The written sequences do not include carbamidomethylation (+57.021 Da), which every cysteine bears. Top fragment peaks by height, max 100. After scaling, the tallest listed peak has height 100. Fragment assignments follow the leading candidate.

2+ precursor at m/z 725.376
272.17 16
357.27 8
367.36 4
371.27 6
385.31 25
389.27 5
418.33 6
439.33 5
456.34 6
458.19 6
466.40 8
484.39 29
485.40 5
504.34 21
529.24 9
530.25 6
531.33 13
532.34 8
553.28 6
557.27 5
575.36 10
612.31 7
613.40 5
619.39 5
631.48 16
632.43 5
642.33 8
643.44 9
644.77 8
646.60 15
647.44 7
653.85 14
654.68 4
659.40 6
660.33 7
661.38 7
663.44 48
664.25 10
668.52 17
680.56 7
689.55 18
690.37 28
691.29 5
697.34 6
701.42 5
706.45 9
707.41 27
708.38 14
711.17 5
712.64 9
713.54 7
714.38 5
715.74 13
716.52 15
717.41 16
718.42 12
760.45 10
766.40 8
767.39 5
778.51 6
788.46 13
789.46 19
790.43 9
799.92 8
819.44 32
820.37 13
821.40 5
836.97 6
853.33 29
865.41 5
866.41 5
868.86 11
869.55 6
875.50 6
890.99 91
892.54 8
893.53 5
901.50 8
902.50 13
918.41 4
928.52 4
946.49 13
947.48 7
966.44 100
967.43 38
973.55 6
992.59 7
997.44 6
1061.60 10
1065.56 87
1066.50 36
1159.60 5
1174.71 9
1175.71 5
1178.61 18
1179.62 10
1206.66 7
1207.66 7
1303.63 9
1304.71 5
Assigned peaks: {"y3 +IEK": 389.27, "y4 +D": 504.34, "y5 +A": 575.36, "y6 +D": 690.37, "y7 +E": 819.44, "y8 +F": 966.44, "y9 +V": 1065.56, "y10 +I": 1178.61, "y11^2 +L": 646.60, "b3 +SAL": 272.17, "b4 +I": 385.31, "b5 +V": 484.39, "b6 +F": 631.48, "b7 +E": 760.45, "b8 +D": 875.50, "b9 +A": 946.49, "b10 +D": 1061.60, "b11 +I": 1174.71, "b12 +E": 1303.63, "y3-H2O": 371.27, "y5-H2O": 557.27, "b4-H2O": 367.36, "b5-H2O": 466.40, "b9-H2O": 928.52, "a4": 357.27, "a5": 456.34, "precursor-H2O^2": 716.52, "b5 iso1": 485.40, "b6 iso1": 632.43, "y6 iso1": 691.29, "y7 iso1": 820.37, "b9 iso1": 947.48, "y8 iso1": 967.43, "y9 iso1": 1066.50, "b11 iso1": 1175.71, "y10 iso1": 1179.62, "b12 iso1": 1304.71}
Candidate: SALIVFEDADIEK (very strong, 99%)
Molecular formula: C65H104N14O23
Monoisotopic mass: 1448.7399 Da
Share of listed intensity explained: 49%
Backbone bonds with an ion: 11 of 12
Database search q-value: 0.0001
Protein's organism: Chlamydomonas reinhardtii
Stretches of unproven order: S1-A2

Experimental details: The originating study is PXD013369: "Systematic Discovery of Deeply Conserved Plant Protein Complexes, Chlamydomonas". organism=Chlamydomonas reinhardtii. Experimental condition: run type: fraction series; material: whole cells; fraction: 50. Proteins were proteolysed with trypsin. Note that fragmentation was by CID. Fragment masses are of low resolution, good to about 0.5 m/z.